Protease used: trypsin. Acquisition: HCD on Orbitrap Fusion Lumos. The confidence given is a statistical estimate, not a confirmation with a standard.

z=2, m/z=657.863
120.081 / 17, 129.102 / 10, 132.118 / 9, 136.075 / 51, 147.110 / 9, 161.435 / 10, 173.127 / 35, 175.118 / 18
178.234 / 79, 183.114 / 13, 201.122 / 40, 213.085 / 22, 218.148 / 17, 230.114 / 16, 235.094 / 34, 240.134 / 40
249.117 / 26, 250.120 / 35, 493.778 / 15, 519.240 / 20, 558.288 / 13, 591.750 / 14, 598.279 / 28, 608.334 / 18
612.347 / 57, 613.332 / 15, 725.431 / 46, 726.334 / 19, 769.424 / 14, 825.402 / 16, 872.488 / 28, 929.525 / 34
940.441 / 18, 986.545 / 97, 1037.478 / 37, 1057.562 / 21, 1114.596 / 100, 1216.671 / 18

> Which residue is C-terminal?
Lysine, written K.

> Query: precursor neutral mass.
A neutral mass of 1313.711 Da follows from (m/z − 1.00728) × 2.

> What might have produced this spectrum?
VTGAGGFIGSHLAK
Confidence: 99%

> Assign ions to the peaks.
1114.596 y(12), 986.545 y(10), 612.347 y(6), 725.431 y(7), 240.134 b(3)-H2O, 201.122 b(2), 173.127 a(2), 929.525 y(9), 872.488 y(8), 1057.562 y(11), 608.334 y(13)++, 218.148 y(2), 120.081 F immonium, 230.114 TGA internal, 493.778 y(10)++, 183.114 b(2)-H2O, 129.102 y(1)-H2O, 147.110 y(1)

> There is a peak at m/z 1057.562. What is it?
mz=1057.562; ion=y(11); description=the last 11 residues (AGGFIGSHLAK), charge 1+

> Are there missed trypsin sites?
None were missed.

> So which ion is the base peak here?
m/z 1114.596: y(12), the last 12 residues (GAGGFIGSHLAK), charge 1+.